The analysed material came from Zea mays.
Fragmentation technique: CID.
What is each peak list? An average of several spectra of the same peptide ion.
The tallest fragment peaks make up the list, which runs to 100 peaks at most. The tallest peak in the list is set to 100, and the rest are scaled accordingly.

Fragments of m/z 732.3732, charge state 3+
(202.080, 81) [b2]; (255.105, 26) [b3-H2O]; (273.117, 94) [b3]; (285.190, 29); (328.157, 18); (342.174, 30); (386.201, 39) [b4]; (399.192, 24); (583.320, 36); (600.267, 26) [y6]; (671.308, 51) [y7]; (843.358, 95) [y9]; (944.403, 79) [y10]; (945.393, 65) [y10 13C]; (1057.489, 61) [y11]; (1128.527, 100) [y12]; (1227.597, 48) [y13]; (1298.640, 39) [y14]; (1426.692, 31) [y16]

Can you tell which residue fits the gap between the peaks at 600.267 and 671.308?
Spacing 71.041 -> alanine (A), residue mass 71.037.

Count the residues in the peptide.
Residue count: 25.

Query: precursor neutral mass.
2194.098 Da, found by subtracting 1.00728 from the m/z and multiplying the difference by 3.

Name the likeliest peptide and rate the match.
1) NSAIAGAIAGAAVALTGDAGGHSDK (confident, 99%)

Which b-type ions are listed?
b2, b3 and b4.

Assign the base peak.
The ion observed at m/z 1128.527 is y12. It represents the last 12 residues (ALTGDAGGHSDK), charge 1+.